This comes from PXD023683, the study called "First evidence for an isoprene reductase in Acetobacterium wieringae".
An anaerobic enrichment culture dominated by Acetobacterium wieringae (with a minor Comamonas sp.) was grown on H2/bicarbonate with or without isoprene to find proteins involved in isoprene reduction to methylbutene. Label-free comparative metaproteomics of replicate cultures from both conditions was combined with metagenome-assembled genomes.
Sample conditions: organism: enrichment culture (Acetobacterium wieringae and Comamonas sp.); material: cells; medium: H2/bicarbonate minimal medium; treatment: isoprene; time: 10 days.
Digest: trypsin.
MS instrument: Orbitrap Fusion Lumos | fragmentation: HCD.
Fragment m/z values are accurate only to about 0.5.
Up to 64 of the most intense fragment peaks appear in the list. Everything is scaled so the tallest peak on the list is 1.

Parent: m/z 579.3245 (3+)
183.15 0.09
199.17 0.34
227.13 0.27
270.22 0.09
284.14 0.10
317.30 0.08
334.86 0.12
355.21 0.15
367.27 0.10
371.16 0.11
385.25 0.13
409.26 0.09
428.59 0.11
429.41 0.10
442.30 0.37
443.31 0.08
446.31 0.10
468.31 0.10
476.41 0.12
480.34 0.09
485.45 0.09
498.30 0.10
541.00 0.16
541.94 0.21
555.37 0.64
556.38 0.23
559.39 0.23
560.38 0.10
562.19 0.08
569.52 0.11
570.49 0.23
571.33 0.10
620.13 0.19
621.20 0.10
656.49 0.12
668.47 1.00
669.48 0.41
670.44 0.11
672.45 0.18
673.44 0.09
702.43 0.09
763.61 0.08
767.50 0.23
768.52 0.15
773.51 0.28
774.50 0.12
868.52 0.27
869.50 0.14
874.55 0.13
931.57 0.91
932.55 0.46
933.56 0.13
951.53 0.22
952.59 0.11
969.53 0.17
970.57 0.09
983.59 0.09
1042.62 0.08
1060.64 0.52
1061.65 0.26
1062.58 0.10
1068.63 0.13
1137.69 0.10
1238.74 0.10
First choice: LPTSVTGPDTVILSHAK - very high, 99%
Matched intensity: 46%
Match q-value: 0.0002
Order taken from the database: T3-V5, D9-T10, H15-K17
Assignments:
| m/z | ion |
|---|---|
| 183.15 | a2 |
| 334.86 | y6^2+ |
| 355.21 | y3 |
| 442.30 | y4 |
| 443.31 | y4 13C |
| 476.41 | b10-H2O^2+ |
| 480.34 | b5-H2O |
| 485.45 | b10^2+ |
| 498.30 | b5 |
| 541.00 | y10^2+ |
| 541.94 | y16^3+ |
| 555.37 | y5 |
| 556.38 | y5 13C |
| 569.52 | y11^2+ |
| 620.13 | y12^2+ |
| 656.49 | b7 |
| 668.47 | y6 |
| 763.61 | y15^2+ |
| 767.50 | y7 |
| 768.52 | y7 13C |
| 868.52 | y8 or b9 |
| 951.53 | b10-H2O |
| 952.59 | b10-H2O 13C |
| 969.53 | b10 |
| 970.57 | b10 13C |
| 983.59 | y9 |
| 1068.63 | b11 |
| 1137.69 | y11 |
| 1238.74 | y12 |